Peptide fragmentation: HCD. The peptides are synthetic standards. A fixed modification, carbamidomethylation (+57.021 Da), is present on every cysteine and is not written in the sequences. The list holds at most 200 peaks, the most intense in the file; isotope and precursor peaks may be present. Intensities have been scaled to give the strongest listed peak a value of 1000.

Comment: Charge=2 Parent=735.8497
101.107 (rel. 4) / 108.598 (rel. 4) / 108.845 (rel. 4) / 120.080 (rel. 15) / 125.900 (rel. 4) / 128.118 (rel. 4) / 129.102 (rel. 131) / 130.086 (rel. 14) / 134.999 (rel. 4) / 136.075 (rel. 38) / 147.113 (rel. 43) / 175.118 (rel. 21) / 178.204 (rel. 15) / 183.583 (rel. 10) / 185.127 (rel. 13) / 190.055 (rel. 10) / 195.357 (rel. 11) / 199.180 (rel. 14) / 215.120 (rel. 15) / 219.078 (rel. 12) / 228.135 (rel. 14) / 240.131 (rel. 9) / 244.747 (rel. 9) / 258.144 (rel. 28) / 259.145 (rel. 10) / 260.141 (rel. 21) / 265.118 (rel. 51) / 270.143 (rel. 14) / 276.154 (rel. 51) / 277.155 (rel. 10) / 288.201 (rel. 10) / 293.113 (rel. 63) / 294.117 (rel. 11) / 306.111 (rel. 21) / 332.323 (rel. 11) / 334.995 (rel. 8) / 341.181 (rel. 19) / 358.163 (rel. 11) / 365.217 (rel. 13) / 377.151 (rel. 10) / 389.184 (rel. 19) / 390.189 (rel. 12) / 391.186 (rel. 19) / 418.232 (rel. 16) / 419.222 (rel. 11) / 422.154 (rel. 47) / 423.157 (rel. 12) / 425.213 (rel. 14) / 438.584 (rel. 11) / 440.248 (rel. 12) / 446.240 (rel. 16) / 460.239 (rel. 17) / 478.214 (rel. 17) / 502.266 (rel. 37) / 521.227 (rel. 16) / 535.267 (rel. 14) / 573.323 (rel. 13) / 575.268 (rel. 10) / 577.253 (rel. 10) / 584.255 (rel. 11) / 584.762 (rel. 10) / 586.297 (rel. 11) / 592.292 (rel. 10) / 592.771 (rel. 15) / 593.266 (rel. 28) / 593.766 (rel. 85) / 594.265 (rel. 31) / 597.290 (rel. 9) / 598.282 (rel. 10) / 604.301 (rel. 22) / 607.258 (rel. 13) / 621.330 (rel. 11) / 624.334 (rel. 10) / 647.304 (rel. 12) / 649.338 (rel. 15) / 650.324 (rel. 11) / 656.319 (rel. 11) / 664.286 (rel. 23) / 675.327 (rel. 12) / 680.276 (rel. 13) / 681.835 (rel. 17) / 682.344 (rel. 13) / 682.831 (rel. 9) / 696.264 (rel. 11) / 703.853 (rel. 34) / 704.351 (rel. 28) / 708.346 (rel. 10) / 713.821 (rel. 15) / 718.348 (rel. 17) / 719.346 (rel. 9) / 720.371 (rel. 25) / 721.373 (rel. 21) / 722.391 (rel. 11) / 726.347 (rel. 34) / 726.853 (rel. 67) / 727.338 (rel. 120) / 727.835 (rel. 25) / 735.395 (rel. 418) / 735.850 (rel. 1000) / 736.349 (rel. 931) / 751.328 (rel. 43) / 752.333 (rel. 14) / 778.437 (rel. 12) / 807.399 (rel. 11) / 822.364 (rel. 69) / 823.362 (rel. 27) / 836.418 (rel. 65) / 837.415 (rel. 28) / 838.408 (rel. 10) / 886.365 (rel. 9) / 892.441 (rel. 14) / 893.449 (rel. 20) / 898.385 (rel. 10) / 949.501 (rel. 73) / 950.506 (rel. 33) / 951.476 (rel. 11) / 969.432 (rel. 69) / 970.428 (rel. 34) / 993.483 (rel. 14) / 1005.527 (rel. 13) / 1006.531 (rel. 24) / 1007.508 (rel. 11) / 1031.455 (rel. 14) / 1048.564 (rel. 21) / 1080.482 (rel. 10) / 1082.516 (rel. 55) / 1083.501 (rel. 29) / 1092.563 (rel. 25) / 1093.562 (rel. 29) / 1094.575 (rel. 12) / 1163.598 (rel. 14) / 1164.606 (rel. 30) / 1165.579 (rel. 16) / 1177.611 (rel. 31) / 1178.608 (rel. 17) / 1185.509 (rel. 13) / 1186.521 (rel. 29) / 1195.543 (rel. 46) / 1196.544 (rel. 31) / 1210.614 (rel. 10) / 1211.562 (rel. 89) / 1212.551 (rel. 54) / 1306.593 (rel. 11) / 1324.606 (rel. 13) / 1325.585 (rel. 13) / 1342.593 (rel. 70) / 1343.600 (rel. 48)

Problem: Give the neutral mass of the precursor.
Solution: 1469.685 Da [(m/z − 1.00728) × 2].

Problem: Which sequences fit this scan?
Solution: KMELFASWSDEK
Probability correct: 99%
Other candidates: -

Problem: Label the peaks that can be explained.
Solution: 101.107 is a1 | 120.080 is imm(F) | 129.102 is y1-H2O | 130.086 is y1-NH3 | 147.113 is y1 | 258.144 is y2-H2O | 259.145 is y2-H2O isotope | 260.141 is b2 | 276.154 is y2 | 277.155 is y2 isotope | 389.184 is b3 | 391.186 is y3 | 478.214 is y4 | 502.266 is b4 | 598.282 is b10++ | 649.338 is b5 | 664.286 is y5 | 720.371 is b6 | 721.373 is b6 isotope | 726.853 is precursor-H2O++ | 727.338 is precursor-NH3++ | 727.835 is precursor-NH3++ isotope | 735.850 is precursor++ | 736.349 is precursor++ isotope | 751.328 is y6 | 752.333 is y6 isotope | 807.399 is b7 | 822.364 is y7 | 823.362 is y7 isotope | 969.432 is y8 | 970.428 is y8 isotope | 993.483 is b8 | 1082.516 is y9 | 1195.543 is b10 | 1196.544 is b10 isotope | 1211.562 is y10 | 1306.593 is b11-H2O | 1324.606 is b11 | 1325.585 is y11-NH3 | 1342.593 is y11 | 1343.600 is y11 isotope

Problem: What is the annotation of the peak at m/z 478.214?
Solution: m/z 478.214, ion y4, the last 4 residues (SDEK), charge 1+.